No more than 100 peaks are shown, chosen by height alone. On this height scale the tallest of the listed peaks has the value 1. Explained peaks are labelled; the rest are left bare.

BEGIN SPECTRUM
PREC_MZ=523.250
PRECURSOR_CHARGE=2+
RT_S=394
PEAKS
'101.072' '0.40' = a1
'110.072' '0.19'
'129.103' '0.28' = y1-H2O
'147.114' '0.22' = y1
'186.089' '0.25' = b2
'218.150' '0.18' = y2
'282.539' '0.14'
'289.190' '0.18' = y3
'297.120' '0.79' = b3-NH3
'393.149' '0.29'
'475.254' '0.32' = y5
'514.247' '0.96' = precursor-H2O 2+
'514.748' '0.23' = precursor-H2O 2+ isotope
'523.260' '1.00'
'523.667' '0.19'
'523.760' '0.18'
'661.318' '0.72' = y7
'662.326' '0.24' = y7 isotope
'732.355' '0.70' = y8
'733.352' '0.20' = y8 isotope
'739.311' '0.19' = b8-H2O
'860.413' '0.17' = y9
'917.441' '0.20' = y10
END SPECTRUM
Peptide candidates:
  QGQAGEADAAK | secure
Molecular formula: C41H68N14O18; Theoretical neutral mass: 1044.4836 Da; Matched intensity: 76%; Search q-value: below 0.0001; Protein match: Hemerythrin (C3Y92_09700, A0A4V0YQU1); Observed mass: 1044.485 Da; Order not shown by the fragments: G5-E6, A7-D8

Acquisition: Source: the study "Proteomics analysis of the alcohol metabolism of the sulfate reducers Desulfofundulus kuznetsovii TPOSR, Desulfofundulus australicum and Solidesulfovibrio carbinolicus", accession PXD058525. Recorded for this sample: material: cells; genotype: wild type; treatment: electron donor: methanol; dose: 20 mM; medium: sulfate basal medium with cobalt and vitamin B12; time: mid-exponential phase. Enzymatic digestion was performed using trypsin. The instrument was Orbitrap Exploris 480, and the fragmentation method was HCD.